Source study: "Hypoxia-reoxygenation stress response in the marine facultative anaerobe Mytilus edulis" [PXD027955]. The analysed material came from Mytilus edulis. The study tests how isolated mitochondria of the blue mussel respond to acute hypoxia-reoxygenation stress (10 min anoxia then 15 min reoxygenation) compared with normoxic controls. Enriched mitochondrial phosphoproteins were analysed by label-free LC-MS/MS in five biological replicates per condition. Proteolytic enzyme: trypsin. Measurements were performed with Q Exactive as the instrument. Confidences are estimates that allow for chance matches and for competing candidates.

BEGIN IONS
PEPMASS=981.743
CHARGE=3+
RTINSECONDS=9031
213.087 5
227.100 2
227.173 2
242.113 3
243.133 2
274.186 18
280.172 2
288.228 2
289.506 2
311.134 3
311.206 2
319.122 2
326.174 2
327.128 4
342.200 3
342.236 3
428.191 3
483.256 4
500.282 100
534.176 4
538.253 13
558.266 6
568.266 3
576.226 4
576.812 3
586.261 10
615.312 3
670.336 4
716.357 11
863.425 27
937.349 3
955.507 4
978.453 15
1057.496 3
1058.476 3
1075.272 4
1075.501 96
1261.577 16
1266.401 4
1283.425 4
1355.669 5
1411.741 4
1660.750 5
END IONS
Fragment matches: 213.087 int(PD), 227.100 int(PE), 242.113 int(PGS), 274.186 y_2, 428.191 int(WPGS), 483.256 y_4-NH3, 500.282 y_4, 538.253 y_9^2, 576.226 int(PDFTD), 586.261 int(PGSSAW), 615.312 y_5, 716.357 y_6, 863.425 y_7, 978.453 y_8, 1057.496 y_9-H2O, 1058.476 y_9-NH3, 1075.501 y_9, 1261.577 y_10, 1266.401 b_10-NH3, 1283.425 b_10, 1660.750 y_15
Peptide: DGNEYDGWC[Carbamidomethyl]WPGSSAWPDFTDPEVR 90%
Mods: carbamidomethylation on C9
Formula: C131H171N33O44S
Matched intensity: 83%
Bond coverage: 9 of 24
Protein match: Glucosidase II subunit alpha (MEDL_10364, A0A8S3QER1)
Location: 465-489
Species: Mytilus edulis
Precursor neutral mass: 2942.207 Da